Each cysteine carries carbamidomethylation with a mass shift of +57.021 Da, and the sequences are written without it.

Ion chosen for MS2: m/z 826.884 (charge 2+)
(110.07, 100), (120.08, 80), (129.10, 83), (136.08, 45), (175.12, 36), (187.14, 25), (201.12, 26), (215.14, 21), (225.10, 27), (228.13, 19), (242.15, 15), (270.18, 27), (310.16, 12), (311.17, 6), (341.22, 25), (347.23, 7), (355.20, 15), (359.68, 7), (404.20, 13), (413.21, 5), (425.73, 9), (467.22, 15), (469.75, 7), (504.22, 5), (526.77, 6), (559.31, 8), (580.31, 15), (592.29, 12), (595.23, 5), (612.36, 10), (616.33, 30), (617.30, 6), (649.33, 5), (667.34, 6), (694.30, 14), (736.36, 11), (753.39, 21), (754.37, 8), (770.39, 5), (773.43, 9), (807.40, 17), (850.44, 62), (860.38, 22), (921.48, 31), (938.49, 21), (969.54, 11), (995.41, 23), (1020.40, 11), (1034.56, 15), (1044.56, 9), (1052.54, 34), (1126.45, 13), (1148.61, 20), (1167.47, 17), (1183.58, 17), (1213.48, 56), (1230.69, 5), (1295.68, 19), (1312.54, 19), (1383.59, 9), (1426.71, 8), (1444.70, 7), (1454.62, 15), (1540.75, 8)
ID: VVAAVSMWDVCMER
Estimated probability: 99%
Other candidates: none close
Elemental formula: C70H113N19O21S3
Monoisotopic mass: 1651.7521 Da
Backbone bonds with an ion: 9 of 13
Protein match: Dynamin-binding protein (DNMBP, Q6XZF7)
Measured neutral mass: 1651.753 Da
Fragment ions: 175.12 y(1); 270.18 b(3); 341.22 b(4); 595.23 y(4); 694.30 y(5); 995.41 y(7); 1126.45 y(8); 1213.48 y(9); 1312.54 y(10); 1383.59 y(11); 1454.62 y(12)

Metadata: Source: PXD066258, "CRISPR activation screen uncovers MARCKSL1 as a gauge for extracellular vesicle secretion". The sample material stems from Homo sapiens. Protease for the digest: trypsin. Spectra were acquired by HCD fragmentation.